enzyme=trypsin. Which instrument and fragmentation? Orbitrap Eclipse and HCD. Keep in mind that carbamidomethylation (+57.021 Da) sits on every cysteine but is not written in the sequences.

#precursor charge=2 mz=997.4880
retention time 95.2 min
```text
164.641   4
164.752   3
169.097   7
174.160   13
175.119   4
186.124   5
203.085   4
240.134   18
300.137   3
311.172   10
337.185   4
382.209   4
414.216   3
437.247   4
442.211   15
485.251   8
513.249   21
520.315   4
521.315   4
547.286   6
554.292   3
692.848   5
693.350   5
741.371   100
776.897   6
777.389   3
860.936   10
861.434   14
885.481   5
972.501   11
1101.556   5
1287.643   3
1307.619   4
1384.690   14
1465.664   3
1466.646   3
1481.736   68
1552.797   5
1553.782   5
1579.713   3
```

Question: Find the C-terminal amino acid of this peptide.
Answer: Arginine [R].

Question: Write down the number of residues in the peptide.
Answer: The peptide has 20 residues.

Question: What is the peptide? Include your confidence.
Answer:
#1 AMAPAAPPWESGPALSAVDR | 99%

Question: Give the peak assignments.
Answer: 169.097 -> AP internal, 175.119 -> y1, 203.085 -> b2, 240.134 -> APA internal, 300.137 -> MAP internal, 311.172 -> APAA internal, 337.185 -> PAAP internal, 414.216 -> a5, 442.211 -> b5, 485.251 -> a6, 513.249 -> b6, 547.286 -> y5, 692.848 -> y13^2+, 693.350 -> y13^2+ 13C, 741.371 -> y14^2+, 776.897 -> y15^2+, 860.936 -> y17^2+, 861.434 -> y17^2+ 13C, 885.481 -> y9, 972.501 -> y10, 1101.556 -> y11, 1287.643 -> y12, 1384.690 -> y13, 1481.736 -> y14, 1552.797 -> y15